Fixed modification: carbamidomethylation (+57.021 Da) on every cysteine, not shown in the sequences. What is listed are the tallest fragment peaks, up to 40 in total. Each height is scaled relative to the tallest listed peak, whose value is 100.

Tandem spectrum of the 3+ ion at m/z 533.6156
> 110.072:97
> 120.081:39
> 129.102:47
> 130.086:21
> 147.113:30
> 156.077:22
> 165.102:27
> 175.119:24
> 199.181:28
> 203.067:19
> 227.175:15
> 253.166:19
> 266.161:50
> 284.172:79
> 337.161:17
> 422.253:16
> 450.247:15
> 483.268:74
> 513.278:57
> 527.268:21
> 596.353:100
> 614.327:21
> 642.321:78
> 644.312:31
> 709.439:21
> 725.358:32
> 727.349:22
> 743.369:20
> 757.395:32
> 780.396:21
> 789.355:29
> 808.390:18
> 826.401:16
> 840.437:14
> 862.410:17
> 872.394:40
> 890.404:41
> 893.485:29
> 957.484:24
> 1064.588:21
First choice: LRQDEM[Oxidation]TLIAQHK
Est. probability: 0.99
Mods: oxidation on M6; Molecular formula: C67H115N21O22S; Mass error: +0.2 ppm; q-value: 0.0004; Observed mass: 1597.825 Da
Peak identities: [(110.072, "imm. H"), (129.102, "y1-H2O"), (130.086, "y1-NH3"), (147.113, "y1"), (199.181, "internal LI-CO"), (227.175, "internal LI"), (253.166, "b2-NH3"), (266.161, "y2-H2O"), (284.172, "y2"), (337.161, "internal AQH"), (450.247, "internal IAQH"), (483.268, "y4"), (513.278, "b4"), (596.353, "y5"), (614.327, "a5"), (642.321, "b5"), (709.439, "y6"), (725.358, "b6-CH4SO"), (789.355, "b6"), (826.401, "b7-CH4SO"), (862.410, "a7"), (872.394, "b7-H2O"), (890.404, "b7")]

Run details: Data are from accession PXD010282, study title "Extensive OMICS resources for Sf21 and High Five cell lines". Species in the dataset: Spodoptera frugiperda and Trichoplusia ni. Recorded for this sample: strain: Sf21; material: cells; extract: tryptic peptides, high pH reversed-phase prefractionated; method: MaxQuant Andromeda peak list, HCD FTMS. Cleaved with trypsin. Multiply charged fragments may be listed at their singly charged m/z, since the data were charge-deconvoluted.